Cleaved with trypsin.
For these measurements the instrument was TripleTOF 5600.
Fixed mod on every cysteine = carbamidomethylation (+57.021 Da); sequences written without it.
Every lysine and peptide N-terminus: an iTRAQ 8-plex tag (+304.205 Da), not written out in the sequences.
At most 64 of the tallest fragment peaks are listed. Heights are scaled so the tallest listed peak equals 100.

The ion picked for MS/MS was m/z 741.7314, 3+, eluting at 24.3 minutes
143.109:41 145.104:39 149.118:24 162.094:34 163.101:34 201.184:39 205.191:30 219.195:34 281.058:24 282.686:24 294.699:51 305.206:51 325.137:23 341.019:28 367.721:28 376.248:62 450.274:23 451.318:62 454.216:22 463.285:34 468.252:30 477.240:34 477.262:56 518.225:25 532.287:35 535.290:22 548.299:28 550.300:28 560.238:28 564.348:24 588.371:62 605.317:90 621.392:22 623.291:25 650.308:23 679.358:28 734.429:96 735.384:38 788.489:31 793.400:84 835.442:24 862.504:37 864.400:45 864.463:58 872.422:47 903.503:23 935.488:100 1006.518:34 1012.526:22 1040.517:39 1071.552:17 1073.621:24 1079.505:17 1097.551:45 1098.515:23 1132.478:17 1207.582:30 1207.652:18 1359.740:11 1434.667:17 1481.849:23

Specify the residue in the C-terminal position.
The residue is lysine (K).

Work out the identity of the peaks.
451.318 y1 +K
588.371 y2 +H
788.489 y4 +SL
903.503 y5 +D
1073.621 y7 +GL
1359.740 y11
376.248 b1 +A
463.285 b2 +S
679.358 b4 +SE
793.400 b6 +GG
935.488 b8 +AA
1006.518 b9 +A
1207.582 b12 +GSG

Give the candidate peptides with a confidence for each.
ASSEGGAAAGSGLDSLHK 99%

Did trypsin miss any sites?
Zero missed sites.